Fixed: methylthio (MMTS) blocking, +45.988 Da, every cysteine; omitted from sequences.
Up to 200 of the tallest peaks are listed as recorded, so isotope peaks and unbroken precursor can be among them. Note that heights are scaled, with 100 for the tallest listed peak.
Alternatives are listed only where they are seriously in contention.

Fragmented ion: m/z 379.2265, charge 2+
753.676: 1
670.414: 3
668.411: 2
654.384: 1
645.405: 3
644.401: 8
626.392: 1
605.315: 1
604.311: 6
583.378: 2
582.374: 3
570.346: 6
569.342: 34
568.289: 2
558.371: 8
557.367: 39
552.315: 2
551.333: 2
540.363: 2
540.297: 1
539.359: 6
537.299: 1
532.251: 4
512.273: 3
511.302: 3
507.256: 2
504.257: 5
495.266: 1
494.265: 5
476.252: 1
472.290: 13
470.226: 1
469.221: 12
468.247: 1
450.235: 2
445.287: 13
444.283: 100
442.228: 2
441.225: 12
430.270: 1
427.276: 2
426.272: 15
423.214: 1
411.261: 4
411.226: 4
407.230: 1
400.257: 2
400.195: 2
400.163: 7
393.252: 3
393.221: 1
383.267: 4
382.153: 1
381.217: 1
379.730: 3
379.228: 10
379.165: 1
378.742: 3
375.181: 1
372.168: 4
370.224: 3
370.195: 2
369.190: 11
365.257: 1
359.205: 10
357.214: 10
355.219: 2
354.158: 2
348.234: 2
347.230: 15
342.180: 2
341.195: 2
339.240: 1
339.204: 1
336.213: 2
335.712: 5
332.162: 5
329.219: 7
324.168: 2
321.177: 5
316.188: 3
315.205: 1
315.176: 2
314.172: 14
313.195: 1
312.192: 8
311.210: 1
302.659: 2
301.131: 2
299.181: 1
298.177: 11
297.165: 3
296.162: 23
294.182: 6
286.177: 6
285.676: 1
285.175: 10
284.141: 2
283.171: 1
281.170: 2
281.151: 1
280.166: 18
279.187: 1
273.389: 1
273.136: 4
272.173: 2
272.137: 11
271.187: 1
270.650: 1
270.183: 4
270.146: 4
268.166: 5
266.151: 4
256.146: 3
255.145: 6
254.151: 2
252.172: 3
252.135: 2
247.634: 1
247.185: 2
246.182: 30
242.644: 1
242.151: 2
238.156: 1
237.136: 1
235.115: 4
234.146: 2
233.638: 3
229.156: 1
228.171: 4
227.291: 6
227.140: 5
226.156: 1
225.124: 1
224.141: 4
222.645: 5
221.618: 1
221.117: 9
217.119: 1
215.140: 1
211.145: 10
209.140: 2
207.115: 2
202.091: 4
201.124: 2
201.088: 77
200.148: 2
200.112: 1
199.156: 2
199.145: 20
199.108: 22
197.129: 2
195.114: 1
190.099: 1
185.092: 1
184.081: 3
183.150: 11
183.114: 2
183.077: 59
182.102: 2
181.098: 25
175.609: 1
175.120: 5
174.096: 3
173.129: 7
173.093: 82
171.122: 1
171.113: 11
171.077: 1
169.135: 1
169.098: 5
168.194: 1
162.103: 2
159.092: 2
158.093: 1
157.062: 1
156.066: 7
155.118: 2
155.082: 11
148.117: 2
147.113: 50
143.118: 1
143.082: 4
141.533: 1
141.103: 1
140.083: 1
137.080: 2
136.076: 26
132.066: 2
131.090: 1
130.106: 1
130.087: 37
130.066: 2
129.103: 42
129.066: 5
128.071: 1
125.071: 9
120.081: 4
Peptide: (+26)-SSLPTVK
Match confidence: probable, 85%
Runners-up: other (unlikely, 15%)
Modified residues: an acetaldehyde adduct on the N-terminus
Calculated monoisotopic mass: 756.4382 Da
Precursor mass error: +0.4 ppm
Assigned peaks: 147.11 y1; 246.18 y2; 347.23 y3; 444.28 y4; 222.65 y4^2; 557.37 y5; 279.19 y5^2; 644.40 y6; 201.09 b2; 314.17 b3; 411.23 b4; 512.27 b5; 129.10 y1-H2O; 130.09 y1-NH3; 228.17 y2-H2O; 229.16 y2-NH3; 329.22 y3-H2O; 426.27 y4-H2O; 539.36 y5-H2O; 270.18 y5-H2O^2; 626.39 y6-H2O; 183.08 b2-H2O; 296.16 b3-H2O; 494.27 b5-H2O; 173.09 a2; 370.22 precursor-H2O^2; 379.23 precursor^2; 171.11 int. PT-CO; 173.13 int. SL-CO; 181.10 int. PT-H2O; 183.11 int. SL-H2O; 183.15 int. LP-CO; 199.11 int. PT; 201.12 int. SL; 211.15 int. LP; 280.17 int. SLP-H2O; 294.18 int. LPT-H2O; 298.18 int. SLP; 312.19 int. LPT; 411.26 int. LPTV; 130.11 y1-H2O iso1; 131.09 y1-NH3 iso1; 148.12 y1 iso1; 174.10 a2 iso1; 182.10 int. PT-H2O iso1; 184.08 b2-H2O iso1; 200.11 int. PT iso1; 202.09 b2 iso1; 247.19 y2 iso1; 281.17 int. SLP-H2O iso1; 297.17 b3-H2O iso1; 299.18 int. SLP iso1; 313.20 int. LPT iso1; 315.18 b3 iso1; 348.23 y3 iso1; 379.73 precursor^2 iso1; 427.28 y4-H2O iso1; 445.29 y4 iso1; 495.27 b5-H2O iso1; 540.36 y5-H2O iso1; 558.37 y5 iso1; 645.41 y6 iso1

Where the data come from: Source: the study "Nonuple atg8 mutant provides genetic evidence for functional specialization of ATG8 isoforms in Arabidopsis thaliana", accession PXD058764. Organism of origin: Arabidopsis thaliana. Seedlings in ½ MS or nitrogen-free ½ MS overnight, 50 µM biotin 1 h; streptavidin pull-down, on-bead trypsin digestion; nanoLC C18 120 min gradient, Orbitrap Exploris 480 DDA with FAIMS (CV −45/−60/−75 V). Sample conditions: strain: Col-0; material: seedlings, 7-day-old; extract: streptavidin pull-down of biotinylated proteins, on-bead trypsin digest. Digestion: trypsin. Note that the data were acquired on Orbitrap Exploris 480 with HCD fragmentation.